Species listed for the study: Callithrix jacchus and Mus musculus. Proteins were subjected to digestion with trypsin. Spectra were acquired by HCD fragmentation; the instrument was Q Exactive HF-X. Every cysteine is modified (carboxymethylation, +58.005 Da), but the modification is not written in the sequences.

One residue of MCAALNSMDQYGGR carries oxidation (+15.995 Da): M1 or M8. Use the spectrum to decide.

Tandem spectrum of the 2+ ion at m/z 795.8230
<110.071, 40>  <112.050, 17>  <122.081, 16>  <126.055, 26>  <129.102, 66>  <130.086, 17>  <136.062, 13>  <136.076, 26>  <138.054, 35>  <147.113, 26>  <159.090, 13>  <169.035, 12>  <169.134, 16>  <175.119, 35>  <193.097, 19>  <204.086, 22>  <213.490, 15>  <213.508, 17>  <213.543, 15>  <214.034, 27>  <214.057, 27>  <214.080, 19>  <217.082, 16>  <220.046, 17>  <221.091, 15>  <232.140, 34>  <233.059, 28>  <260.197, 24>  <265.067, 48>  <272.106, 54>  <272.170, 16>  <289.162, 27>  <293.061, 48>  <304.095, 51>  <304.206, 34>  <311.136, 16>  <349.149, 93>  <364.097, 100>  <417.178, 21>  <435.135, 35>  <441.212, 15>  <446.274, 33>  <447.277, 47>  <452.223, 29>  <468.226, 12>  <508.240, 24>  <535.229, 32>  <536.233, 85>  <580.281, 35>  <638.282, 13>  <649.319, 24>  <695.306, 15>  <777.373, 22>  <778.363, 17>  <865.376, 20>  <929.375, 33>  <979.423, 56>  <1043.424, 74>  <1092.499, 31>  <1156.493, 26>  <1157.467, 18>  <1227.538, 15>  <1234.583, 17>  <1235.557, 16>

The residue carrying it is M8: MCAALNSM(+15.99)DQYGGR. The evidence from b2 at 293.061, b3 at 364.097 and y9 at 1043.424 fits M8 and not M1.

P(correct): 0.99
Annotated peaks: 175.119 y1, 232.140 y2, 289.162 y3, 452.223 y4, 580.281 y5, 695.306 y6, 929.375 y8, 1043.424 y9, 1156.493 y10, 1227.538 y11, 293.061 b2, 364.097 b3, 435.135 b4, 865.376 y8-CH4SO, 979.423 y9-CH4SO, 1092.499 y10-CH4SO, 1234.583 y12-CH4SO, 265.067 a2, 304.095 int. CAA, 349.149 int. QYG, 417.178 int. CAAL, 136.076 immonium Y